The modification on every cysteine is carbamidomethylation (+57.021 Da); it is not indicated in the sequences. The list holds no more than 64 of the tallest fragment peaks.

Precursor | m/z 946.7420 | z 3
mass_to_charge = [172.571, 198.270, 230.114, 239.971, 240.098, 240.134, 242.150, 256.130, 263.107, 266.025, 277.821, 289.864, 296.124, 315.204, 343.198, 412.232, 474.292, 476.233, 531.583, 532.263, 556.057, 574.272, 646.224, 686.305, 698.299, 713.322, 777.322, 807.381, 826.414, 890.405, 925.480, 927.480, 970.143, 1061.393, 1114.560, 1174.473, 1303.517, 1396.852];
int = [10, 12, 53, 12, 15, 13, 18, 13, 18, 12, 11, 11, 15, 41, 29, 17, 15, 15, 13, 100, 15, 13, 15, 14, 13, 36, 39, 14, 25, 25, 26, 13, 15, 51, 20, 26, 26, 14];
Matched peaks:
mz,ion
263.107,y2 +PM(ox)
476.233,y4 +GR
777.322,y7 +GED
890.405,y8 +I
1061.393,b9
1174.473,b10 +L
1303.517,b11 +E
412.232,y4-CH4SO
713.322,y7-CH4SO
925.480,y9-CH4SO
698.299,b6-H2O
Peptide: KVEEDDDDDLETQESTVIGEDGRPM(ox)
Confidence in the match: highly likely
Could also be: none found
Modified residues: oxidation on M25
Bond coverage: 7 of 24
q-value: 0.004
Protein: Protein isy-1 (isy-1, Q20716)
Neutral mass: 2837.204 Da

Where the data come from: Material from Caenorhabditis elegans was analysed. Experimental condition: strain: syp-4::ha(ie29); gfp::cosa-1(meIs8); genotype: HA-tagged SYP-4, GFP-tagged COSA-1; material: meiotic nuclei from germline; time: young adult (48 hours after L1); medium: peptone-enriched nematode growth medium with E. coli OP50; treatment: bait: anti-HA antibody (SYP-4::HA); extract: anti-HA immunoprecipitation, in-gel digestion. Enzyme: chymotrypsin.